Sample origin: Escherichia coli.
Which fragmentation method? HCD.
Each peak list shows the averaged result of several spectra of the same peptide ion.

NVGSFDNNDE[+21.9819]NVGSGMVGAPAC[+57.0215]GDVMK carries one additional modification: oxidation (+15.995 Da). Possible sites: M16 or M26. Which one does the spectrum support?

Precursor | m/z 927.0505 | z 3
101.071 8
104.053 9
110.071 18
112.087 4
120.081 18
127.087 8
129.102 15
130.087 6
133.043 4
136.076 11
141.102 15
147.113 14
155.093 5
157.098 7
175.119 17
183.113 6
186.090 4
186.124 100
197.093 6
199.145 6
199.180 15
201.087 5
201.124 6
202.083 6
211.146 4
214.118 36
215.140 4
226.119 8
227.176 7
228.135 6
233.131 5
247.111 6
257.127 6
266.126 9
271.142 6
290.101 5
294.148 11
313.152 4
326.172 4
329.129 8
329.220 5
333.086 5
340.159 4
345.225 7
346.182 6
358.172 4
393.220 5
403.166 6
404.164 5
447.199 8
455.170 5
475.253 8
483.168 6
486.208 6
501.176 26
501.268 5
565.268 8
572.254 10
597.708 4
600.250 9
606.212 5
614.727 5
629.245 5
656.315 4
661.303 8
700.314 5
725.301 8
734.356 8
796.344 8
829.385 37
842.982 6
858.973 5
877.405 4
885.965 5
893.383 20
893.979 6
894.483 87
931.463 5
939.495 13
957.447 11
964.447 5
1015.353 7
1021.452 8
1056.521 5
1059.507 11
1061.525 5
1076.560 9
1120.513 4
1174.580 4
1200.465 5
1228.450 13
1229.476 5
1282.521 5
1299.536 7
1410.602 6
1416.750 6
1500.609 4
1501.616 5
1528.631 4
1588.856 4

Checked against y2 at 294.148, y8 at 893.383 and y10 at 1021.452: M26 fits, no fit for M16. M26 is the site: NVGSFDNNDE[+21.9819]NVGSGMVGAPAC[+57.0215]GDVM[+15.9949]K.

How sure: 0.99
Peaks accounted for:
| m/z | ion |
|---|---|
| 147.113 | y1 +K |
| 294.148 | y2 +M[+15.9949] |
| 393.220 | y3 +V |
| 565.268 | y5 +GD |
| 725.301 | y6 +C[+57.0215] |
| 796.344 | y7 +A |
| 893.383 | y8 +P |
| 447.199 | y8²⁺ |
| 964.447 | y9 +A |
| 1021.452 | y10 +G |
| 1120.513 | y11 +V |
| 214.118 | b2 +NV |
| 271.142 | b3 +G |
| 358.172 | b4 +S |
| 1228.450 | b11 |
| 1528.631 | b15 |
| 129.102 | y1-H2O |
| 130.087 | y1-NH3 |
| 329.220 | y3-CH4SO |
| 501.268 | y5-CH4SO |
| 661.303 | y6-CH4SO |
| 829.385 | y8-CH4SO |
| 957.447 | y10-CH4SO |
| 1056.521 | y11-CH4SO |
| 197.093 | b2-NH3 |
| 340.159 | b4-H2O |
| 186.124 | a2 |
| 1200.465 | a11 |
| 1500.609 | a15 |
| 202.083 | internal-GSG |
| 226.119 | internal-GAP |
| 228.135 | internal-VGA |
| 329.129 | internal-PAC[+57.0215] |
| 333.086 | internal-C[+57.0215]GD |
| 501.176 | internal-PAC[+57.0215]GD |
| 600.250 | internal-PAC[+57.0215]GDV |
| 104.053 | imm(M) |
| 120.081 | imm(F) |
| 133.043 | imm(C(cam)) |
| 1501.616 | a15 M+1 |